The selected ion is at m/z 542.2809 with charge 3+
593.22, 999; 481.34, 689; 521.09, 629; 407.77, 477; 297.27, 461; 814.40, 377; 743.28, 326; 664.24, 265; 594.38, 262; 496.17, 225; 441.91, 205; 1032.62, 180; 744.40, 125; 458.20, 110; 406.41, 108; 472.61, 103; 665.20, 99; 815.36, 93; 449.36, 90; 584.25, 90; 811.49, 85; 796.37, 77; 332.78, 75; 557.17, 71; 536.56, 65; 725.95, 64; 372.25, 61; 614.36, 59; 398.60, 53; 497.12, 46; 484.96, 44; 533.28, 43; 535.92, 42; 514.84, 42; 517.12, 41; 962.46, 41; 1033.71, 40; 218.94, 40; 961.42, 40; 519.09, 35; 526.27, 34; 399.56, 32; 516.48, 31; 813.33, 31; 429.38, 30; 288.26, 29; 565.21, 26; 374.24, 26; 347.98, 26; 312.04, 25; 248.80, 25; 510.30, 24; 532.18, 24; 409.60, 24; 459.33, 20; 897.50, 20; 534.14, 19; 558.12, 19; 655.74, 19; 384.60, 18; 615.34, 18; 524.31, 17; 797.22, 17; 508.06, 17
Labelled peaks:
297.27  y5^2
312.04  y2
332.78  y6^2
398.60  b6-H2O^2
406.41  y7^2
407.77  b6^2
441.91  y8^2
458.20  b2
459.33  b2+i
472.61  b7-H2O^2 or b7-NH3^2
481.34  b7^2
496.17  y4
557.17  b3
558.12  b3+i
565.21  b9^2
584.25  y11^2
593.22  y5
594.38  y5+i
614.36  b4
615.34  b4+i
664.24  y6
665.20  y6+i
725.95  b12^2
743.28  b5
744.40  b5+i
796.37  b6-H2O
797.22  b6-H2O+i
811.49  y7
814.40  b6
815.36  b6+i
961.42  b7
Interpretation: (+229.16)-LDVGEAM(+15.99)APPSHR
Posterior probability: 99%
Could also be: none
Elemental formula: C66[13C]4H114N19[15N]O22S
Monoisotopic mass: 1623.8242 Da
Error: -2.0 ppm
Matched intensity: 75%
Cleavages seen: 10 of 12
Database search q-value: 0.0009
From protein: Proline-, glutamic acid- and leucine-rich protein 1 (PELP1, Q8IZL8)
Protein's organism: Homo sapiens
Measured neutral mass: 1623.821 Da
Residues the ladder does not order: L1-D2, P10-S11

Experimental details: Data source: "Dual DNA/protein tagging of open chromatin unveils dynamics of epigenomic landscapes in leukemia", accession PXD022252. Biological source: Homo sapiens. Experimental condition: material: nuclear lysate; extract: streptavidin enrichment of biotin-tagged chromatin proteins. Proteolysis: trypsin. Instrument: LTQ Orbitrap; fragmentation: CID. Expect fragment mass errors of up to 0.5 m/z.